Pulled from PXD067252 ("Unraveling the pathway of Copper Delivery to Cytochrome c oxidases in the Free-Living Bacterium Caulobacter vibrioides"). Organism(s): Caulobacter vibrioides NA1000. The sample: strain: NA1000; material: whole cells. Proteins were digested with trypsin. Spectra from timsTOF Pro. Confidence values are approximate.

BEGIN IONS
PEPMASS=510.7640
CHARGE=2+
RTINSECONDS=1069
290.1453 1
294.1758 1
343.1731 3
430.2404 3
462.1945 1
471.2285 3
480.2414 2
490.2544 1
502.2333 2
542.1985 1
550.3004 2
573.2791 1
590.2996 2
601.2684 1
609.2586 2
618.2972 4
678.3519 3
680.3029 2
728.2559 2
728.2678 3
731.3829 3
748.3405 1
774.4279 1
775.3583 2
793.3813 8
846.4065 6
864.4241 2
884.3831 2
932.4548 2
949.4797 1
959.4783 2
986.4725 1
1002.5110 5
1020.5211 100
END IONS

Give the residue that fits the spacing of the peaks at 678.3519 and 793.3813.
With a residue mass of 115.0269, aspartate (D) matches the gap of 115.0294.

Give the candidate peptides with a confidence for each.
ARDQFIDR [confident, 99%]

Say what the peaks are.
290.1453 is y2, 343.1731 is b3, 471.2285 is b4, 550.3004 is y4, 590.2996 is a5, 601.2684 is b5-NH3, 618.2972 is b5, 678.3519 is y5, 731.3829 is b6, 793.3813 is y6, 846.4065 is b7, 932.4548 is y7-NH3, 949.4797 is y7, 1020.5211 is p

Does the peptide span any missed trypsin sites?
Uncut after R2; total 1.

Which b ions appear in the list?
b3, b4, b5, b6 and b7.